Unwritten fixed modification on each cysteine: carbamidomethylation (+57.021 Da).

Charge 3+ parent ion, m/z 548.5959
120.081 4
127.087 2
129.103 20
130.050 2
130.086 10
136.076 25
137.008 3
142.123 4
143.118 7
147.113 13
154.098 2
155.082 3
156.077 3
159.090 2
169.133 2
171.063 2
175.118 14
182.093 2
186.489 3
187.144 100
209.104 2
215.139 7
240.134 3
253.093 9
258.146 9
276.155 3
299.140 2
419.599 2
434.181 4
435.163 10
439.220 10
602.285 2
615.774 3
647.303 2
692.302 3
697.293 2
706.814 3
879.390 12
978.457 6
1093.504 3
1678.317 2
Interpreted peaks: y1 +K = 147.11, y2 +E = 276.16, y3 +Y = 439.22, y4 +Y = 602.29, y7 +GGY = 879.39, y8 +V = 978.46, y10²⁺ +HD = 615.77, b2 +TI = 215.14, y1-H2O = 129.10, y1-NH3 = 130.09, y2-H2O = 258.15, y12-NH3²⁺ = 706.81, a2 = 187.14, internal AH = 209.10, internal HD = 253.09, imm Y = 136.08
Match: TIQAHDVGGYYYEK
Probability correct: 99%
PTMs: none
Explained intensity: 72%
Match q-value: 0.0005
Source protein: Microtubule-associated protein 1B (Map1b, P15205)
Position in protein: 1888-1901
Organism: Rattus norvegicus
Order taken from the database: T1-I2, Q3-A4, H5-D6, G8-Y10

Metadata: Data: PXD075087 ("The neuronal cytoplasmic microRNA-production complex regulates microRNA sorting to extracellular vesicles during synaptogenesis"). In terms of species, the sample is from Rattus norvegicus. Conditions of this sample: material: primary embryonic neurons; time: 7 days in vitro; treatment: TRBP antibody immunoprecipitation. The protein sample was treated with trypsin for digestion. The instrument used was Q Exactive Plus.